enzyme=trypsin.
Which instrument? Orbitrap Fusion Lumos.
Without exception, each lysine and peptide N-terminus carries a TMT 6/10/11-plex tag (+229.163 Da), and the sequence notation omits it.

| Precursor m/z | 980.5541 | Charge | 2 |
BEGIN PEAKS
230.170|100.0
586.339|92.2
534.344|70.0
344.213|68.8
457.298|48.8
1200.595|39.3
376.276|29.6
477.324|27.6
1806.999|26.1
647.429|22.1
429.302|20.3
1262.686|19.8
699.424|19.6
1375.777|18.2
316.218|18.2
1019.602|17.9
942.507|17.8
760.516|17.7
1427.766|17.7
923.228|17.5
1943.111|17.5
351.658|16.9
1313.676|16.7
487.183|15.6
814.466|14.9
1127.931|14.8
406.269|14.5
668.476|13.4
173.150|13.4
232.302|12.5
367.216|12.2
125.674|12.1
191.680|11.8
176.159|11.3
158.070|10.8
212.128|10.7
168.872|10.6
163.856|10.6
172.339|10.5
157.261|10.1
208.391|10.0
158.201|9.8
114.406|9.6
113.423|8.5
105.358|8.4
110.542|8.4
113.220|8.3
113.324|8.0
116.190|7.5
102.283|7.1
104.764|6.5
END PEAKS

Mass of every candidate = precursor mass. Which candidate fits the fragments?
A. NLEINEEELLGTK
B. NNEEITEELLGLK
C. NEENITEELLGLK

A = NLEINEEELLGTK. Looking at matched b and y ions, we get 12 for A, 2 for B and 2 for C.

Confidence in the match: 99%
Peak identities:
  230.170 whole tag
  316.218 a1
  344.213 b1
  376.276 y1
  429.302 a2
  457.298 b2
  477.324 y2
  534.344 y3
  586.339 b3
  647.429 y4
  699.424 b4
  760.516 y5
  942.507 b6
  1200.595 b8
  1313.676 b9